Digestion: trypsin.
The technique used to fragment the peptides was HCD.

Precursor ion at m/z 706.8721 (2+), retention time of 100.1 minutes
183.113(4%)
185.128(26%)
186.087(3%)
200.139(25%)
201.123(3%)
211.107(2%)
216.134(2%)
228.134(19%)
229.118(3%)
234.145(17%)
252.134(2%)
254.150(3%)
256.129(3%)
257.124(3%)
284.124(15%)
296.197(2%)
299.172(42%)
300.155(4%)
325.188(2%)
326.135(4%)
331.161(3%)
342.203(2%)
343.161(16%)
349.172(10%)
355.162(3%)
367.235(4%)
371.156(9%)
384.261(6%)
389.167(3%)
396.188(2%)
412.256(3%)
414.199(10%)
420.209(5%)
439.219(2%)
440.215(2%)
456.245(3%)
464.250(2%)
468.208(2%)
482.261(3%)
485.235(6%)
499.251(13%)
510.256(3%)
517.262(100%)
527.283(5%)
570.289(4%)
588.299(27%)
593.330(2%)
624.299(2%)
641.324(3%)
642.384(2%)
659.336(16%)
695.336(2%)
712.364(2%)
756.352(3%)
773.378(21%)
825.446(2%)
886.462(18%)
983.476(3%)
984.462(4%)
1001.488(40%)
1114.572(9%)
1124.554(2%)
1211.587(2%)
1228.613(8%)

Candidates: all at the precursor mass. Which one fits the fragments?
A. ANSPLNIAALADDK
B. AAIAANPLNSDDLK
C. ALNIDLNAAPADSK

C, sequence ALNIDLNAAPADSK. Ion types: b and y; matched: 1 for A, 0 for B and 16 for C.

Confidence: almost certain, 99%
Peak labels: y2 at 234.145; y3 at 349.172; y4 at 420.209; y5 at 517.262; y6 at 588.299; y7 at 659.336; y8 at 773.378; y9 at 886.462; y10 at 1001.488; y11 at 1114.572; y12 at 1228.613; b2 at 185.128; b3 at 299.172; b4 at 412.256; b5 at 527.283; b8 at 825.446; y2-H2O at 216.134; y3-H2O at 331.161; y5-H2O at 499.251; y6-H2O at 570.289; y7-H2O at 641.324; y8-NH3 at 756.352; y10-H2O at 983.476; y10-NH3 at 984.462; y12-NH3 at 1211.587; b5-NH3 at 510.256; a4 at 384.261; int(NA) at 186.087; int(LN-CO) at 200.139; int(ID-CO) at 201.123; int(LN) at 228.134; int(ID) at 229.118; int(NAA) at 257.124; int(PAD) at 284.124; int(IDL) at 342.203; int(NID) at 343.161; int(APAD) at 355.162; int(PADS) at 371.156; int(DLNA) at 414.199; int(LNID) at 456.245